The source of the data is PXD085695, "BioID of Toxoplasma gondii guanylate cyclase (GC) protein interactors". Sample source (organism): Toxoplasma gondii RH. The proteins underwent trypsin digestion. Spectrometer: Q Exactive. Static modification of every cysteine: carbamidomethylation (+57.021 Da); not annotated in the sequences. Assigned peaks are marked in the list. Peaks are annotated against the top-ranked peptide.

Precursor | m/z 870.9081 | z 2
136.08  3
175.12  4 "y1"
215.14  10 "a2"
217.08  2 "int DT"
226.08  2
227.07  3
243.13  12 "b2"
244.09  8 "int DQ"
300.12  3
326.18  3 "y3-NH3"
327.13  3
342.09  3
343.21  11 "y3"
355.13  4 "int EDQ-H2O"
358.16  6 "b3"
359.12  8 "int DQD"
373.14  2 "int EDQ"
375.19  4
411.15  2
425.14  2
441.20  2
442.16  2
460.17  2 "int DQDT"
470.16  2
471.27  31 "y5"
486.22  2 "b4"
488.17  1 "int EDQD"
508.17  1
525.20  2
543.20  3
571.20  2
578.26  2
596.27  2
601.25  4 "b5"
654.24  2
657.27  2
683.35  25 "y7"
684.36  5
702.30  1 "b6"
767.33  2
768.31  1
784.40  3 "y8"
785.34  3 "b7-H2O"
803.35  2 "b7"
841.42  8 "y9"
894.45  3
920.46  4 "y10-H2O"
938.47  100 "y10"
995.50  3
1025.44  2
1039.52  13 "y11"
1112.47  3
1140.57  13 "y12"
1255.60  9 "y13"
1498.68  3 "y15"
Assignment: LEDQDTTPGTPDGAPAR (prob. 99%)
Modified residues: none | Calculated monoisotopic mass: 1739.7962 Da | Precursor mass error: +3.1 ppm | Explained intensity: 81% | Backbone bonds with an ion: 12 of 16 | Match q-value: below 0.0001 | Precursor neutral mass: 1739.802 Da